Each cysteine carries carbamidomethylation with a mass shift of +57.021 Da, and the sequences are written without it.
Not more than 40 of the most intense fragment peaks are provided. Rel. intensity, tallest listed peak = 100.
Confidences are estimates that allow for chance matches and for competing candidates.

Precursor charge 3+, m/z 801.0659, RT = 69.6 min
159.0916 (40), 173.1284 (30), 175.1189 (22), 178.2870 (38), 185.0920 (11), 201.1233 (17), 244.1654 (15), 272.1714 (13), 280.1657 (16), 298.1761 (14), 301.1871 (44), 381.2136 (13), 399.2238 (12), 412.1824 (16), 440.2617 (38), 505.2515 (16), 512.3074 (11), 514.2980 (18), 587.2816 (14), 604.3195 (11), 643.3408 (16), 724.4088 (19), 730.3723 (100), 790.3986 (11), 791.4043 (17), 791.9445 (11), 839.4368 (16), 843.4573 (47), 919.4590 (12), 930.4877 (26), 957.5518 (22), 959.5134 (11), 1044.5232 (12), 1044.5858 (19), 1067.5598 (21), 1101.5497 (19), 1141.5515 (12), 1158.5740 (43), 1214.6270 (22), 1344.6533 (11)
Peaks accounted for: y(2) +PK at 244.1654 | y(3) +G at 301.1871 | y(5) +NV at 514.2980 | y(6) +E at 643.3408 | y(7) +S at 730.3723 | y(8) +I at 843.4573 | y(9) +S at 930.4877 | y(10) +N at 1044.5232 | y(11) +G at 1101.5497 | y(12) +G at 1158.5740 | y(13) +W at 1344.6533 | y(12)-NH3 at 1141.5515 | int SL-CO at 173.1284 | int PS at 185.0920 | int SL at 201.1233 | int PSL-H2O at 280.1657 | int PSL at 298.1761 | int PSLT at 399.2238 | int PSLTL at 512.3074 | immonium W at 159.0916
Rank 1: LAPSLTLGCGSWGGNSISENVGPK - strong
Intensity explained: 59%; Cleavages seen: 11 of 23; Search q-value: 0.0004; Species: Escherichia coli; Neutral mass: 2400.176 Da

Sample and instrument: Organism of origin: Escherichia coli. The study develops and validates false-discovery-rate estimation for protein-protein interactions identified by crosslinking mass spectrometry in E. coli. In this dataset, complexes affinity-purified from E. coli K12 strains with endogenously SPA-tagged RpoB, NusG or YacL were crosslinked with the photoactivatable crosslinker sulfo-SDA. Crosslinked peptides were separated by size exclusion and acquired per fraction in duplicate injections to map the binding site of YacL on RNA polymerase. The sample: run type: fraction series; strain: K12; material: affinity pull-down eluate from cell lysate; genotype: SPA-tagged nusG; treatment: anti-FLAG pull-down, bait NusG; extract: sulfo-SDA crosslinked tryptic peptides, peptide size exclusion fraction; fraction: SEC fraction 10. The digesting enzyme was trypsin. The peptides were measured on Orbitrap Fusion Lumos.